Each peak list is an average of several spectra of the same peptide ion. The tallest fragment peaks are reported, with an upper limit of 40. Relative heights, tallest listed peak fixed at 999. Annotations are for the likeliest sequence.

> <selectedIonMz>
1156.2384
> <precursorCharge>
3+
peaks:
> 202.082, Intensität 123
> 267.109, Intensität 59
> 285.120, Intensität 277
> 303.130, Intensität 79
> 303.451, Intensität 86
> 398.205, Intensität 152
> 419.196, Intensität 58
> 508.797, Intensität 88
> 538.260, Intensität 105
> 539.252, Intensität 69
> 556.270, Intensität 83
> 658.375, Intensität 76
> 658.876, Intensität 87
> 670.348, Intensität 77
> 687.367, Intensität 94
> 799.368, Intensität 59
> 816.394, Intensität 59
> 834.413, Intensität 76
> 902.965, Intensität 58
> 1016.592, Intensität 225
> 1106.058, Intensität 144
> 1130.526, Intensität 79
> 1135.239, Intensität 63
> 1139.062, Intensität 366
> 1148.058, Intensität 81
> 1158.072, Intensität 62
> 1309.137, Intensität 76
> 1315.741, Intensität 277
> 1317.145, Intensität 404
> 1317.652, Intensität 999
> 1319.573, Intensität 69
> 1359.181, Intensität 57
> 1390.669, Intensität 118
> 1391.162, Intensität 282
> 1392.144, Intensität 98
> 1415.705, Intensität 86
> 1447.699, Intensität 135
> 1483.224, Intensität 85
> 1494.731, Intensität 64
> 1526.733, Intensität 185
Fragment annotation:
* 1317.65 = y25++ 13C
* 1317.15 = y25++
* 1391.16 = y26++ 13C
* 1315.74 = y12
* 285.12 = b3-H2O
* 1016.59 = y9
* 398.21 = b4-H2O
* 202.08 = b2
* 1390.67 = y26++
* 1392.14 = b27-H2O++
* 687.37 = b7
* 508.80 = y9++
* 658.88 = y12++ 13C
* 556.27 = b6-H2O
* 303.13 = b3
* 670.35 = b7-NH3
* 834.41 = b8
* 658.38 = y12++
* 816.39 = b8-H2O
* 419.20 = internal SALM(ox)
Interpretation: NSTLSALM(ox)PSETSSQISNATN(deam)GIEPPRGYVSIK
Confidence: weak, 55%
Other contenders: NSTLSALM(ox)PSETSSQISN(deam)ATNGIEPPRGYVSIK - very weak, 5%
The peaks do not settle the modification site.

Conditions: Sample species: Escherichia coli. Note that fragmentation was by HCD.